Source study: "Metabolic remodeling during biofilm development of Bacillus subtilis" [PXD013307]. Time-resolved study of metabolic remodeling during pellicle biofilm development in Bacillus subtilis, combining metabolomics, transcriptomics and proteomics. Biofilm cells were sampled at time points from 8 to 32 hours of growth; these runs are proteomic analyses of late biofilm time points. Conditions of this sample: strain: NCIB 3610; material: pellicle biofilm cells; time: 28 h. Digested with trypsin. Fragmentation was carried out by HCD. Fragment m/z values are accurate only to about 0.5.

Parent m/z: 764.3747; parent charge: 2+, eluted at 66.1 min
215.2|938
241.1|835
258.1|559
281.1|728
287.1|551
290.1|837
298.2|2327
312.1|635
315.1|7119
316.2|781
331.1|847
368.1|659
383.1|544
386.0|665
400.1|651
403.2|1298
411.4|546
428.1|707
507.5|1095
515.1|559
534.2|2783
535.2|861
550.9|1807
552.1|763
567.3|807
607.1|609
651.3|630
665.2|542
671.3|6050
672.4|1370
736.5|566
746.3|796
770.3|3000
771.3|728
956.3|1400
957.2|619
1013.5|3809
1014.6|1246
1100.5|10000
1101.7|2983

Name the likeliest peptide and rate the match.
GQEISGWVHMLDR - almost certain, 99%

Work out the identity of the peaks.
290.1 y2
403.2 y3
534.2 y4
671.3 y5
770.3 y6
956.3 y7
1013.5 y8
507.5 y8^2
1100.5 y9
550.9 y9^2
315.1 b3
428.1 b4
515.1 b5
298.2 b3-NH3
287.1 a3
400.1 a4
535.2 y4 M+1
672.4 y5 M+1
771.3 y6 M+1
957.2 y7 M+1
1014.6 y8 M+1
1101.7 y9 M+1

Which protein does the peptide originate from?
Fumarate hydratase class II (fumC, P07343), residues 196 to 208.

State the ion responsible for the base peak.
mz=1100.5; ion=y9; description=the last 9 residues (SGWVHMLDR), charge 1+

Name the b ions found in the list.
b3, b4 and b5.

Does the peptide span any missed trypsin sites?
Missed cleavages: none.